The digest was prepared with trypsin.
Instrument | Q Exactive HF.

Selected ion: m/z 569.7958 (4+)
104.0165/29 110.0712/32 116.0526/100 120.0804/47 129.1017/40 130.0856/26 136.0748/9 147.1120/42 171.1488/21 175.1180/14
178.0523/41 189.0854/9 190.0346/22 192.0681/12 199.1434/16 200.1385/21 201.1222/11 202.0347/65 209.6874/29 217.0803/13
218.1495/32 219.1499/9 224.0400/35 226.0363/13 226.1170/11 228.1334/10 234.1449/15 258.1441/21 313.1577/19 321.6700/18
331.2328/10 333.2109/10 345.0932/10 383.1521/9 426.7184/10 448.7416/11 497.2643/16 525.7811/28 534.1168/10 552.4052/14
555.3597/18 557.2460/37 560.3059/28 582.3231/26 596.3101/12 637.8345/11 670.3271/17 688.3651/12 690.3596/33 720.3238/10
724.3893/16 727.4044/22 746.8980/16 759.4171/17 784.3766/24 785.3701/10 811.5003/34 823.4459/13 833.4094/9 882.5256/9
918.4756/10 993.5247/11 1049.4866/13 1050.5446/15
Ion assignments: {"147.1120": "y1 +K", "218.1495": "y2 +A", "331.2328": "y3 +L", "759.4171": "y7", "448.7416": "y8^2+ +H", "993.5247": "y9 +P", "497.2643": "y9^2+", "1050.5446": "y10 +G", "525.7811": "y10^2+", "582.3231": "y11^2+ +L", "690.3596": "y13^2+ +SE", "746.8980": "y14^2+ +L", "557.2460": "b5", "670.3271": "b6 +I", "784.3766": "b7 +N", "129.1017": "y1-H2O", "130.0856": "y1-NH3", "200.1385": "y2-H2O", "201.1222": "y2-NH3", "555.3597": "y5-H2O", "637.8345": "y12-H2O^2+", "110.0712": "imm(H)", "120.0804": "imm(F)"}
Top hit: FSHGQINLSELGPHADELLAK, probability 0.99
Modified residues: none | Monoisotopic mass: 2275.1597 Da | Precursor mass error: -2.5 ppm | Matched intensity: 41% | Bond coverage: 12 of 20 | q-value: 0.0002